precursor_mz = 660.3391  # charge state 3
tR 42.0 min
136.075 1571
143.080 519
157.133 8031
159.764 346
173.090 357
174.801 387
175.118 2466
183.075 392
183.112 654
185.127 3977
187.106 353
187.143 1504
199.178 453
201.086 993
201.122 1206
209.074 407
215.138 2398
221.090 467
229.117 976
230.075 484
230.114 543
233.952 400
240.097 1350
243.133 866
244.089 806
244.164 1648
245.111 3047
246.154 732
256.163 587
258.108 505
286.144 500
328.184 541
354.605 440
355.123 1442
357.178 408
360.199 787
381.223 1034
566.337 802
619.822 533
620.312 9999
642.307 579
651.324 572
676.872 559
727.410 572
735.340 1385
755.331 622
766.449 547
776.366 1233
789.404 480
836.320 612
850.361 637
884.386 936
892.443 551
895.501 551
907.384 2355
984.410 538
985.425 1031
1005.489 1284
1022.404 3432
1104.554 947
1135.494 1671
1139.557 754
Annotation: 244.164 is y2 +PK, 381.223 is y3 +H, 566.337 is y5 +GK, 766.449 is y7 +TV, 895.501 is y8 +E, 1139.557 is y10 +DE, 619.822 is y11 2+ +V, 143.080 is b2 +AA, 256.163 is b3 +I, 789.404 is y14-NH3 2+
Rank 1: AAIEQDLVDEETVGKHPK, probability 0.90
Modified residues: none | Calculated monoisotopic mass: 1978.0007 Da | Backbone bonds with an ion: 9 of 17 | Protein: Putative NADH-quinone oxidoreductase, subunit G (NITMOv2_0163, A0A0K2G6N0) | Position in protein: 465-482 | Protein's organism: Nitrospira moscoviensis

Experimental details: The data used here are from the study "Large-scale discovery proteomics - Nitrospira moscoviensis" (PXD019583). The sample is from Nitrospira moscoviensis. Experimental condition: run type: fraction series; strain: M-1; genome: NZ_CP011801.1; material: cells; medium: NOB mineral salts medium with nitrite; setting: membrane bioreactor, steady state; extract: soluble protein fraction, high pH reversed-phase fractionated; fraction: high pH fraction 2. For digestion, trypsin was used. Source instrument: Q Exactive.